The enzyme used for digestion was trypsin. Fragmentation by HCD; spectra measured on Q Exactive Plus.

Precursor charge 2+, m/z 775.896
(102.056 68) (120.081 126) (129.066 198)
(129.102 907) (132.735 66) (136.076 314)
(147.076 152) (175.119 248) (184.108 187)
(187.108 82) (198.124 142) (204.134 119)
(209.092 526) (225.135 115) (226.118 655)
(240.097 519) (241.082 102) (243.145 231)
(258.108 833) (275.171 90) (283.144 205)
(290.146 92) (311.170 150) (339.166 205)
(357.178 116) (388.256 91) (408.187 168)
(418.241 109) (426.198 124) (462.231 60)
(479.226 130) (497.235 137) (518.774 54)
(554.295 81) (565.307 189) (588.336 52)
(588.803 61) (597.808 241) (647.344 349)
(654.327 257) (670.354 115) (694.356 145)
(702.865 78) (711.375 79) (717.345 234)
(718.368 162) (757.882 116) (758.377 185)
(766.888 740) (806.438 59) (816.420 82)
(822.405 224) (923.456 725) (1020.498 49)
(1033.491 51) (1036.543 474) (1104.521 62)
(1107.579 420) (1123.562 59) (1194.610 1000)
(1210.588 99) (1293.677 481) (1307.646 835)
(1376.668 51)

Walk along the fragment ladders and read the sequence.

Given a precursor m/z of 775.896 and a charge of 2+, the neutral mass equals 1549.777 Da.

y ladder, starting at 19.018 for water plus a proton, read from the C-terminus:
y1 175.119: +156.101 = R
y2 290.146: +115.027 = D
y3 418.241: +128.095 = K
y4 565.307: +147.066 = F
y5 694.356: +129.049 = E
y6 822.405: +128.049 = Q
y7 923.456: +101.051 = T
y8 1036.543: +113.087 = L/I
y9 1107.579: +71.036 = A
y10 1194.610: +87.031 = S
y11 1293.677: +99.067 = V
The whole peptide (MH+) lies 257.11 above the last y ion, matching a gap (could be A + W, or E + Q, in either order)

Series: b; read from: N-terminus; start: a proton (1.007):
b2 258.108: +257.101 = a gap (could be A + W, or C(+57.02) + P, or E + Q, in either order)
b3 357.178: +99.070 = V
b ion 1376.668: +1019.490 = a gap, left open
Mass difference, last b ion to MH+ minus H2O: 156.11 = R

Reading, N- to C-terminus: <gap 257.101>VSALTQEFKDR (unresolved stretches are given as masses). L = Leu or Ile.

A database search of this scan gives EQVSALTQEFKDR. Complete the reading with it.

Gap 257.101 -> EQ (257.101)
Calculated mass 1549.774 Da; observed 1549.777 Da.

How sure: firm
Interpreted peaks: {"102.06": "a1", "120.08": "immonium F", "175.12": "y1", "187.11": "internal-VS", "240.10": "b2-H2O", "241.08": "b2-NH3", "258.11": "b2", "290.15": "y2", "339.17": "b3-H2O", "357.18": "b3", "418.24": "y3", "426.20": "b4-H2O", "462.23": "y7++", "497.24": "b5-H2O", "518.77": "y8++", "554.30": "y9++", "565.31": "y4", "588.80": "y10-H2O++", "597.81": "y10++", "647.34": "y11++", "694.36": "y5", "702.87": "y12-NH3++", "711.38": "y12++", "766.89": "prec-H2O++", "822.41": "y6", "923.46": "y7", "1036.54": "y8", "1107.58": "y9", "1194.61": "y10", "1293.68": "y11", "1376.67": "b12"}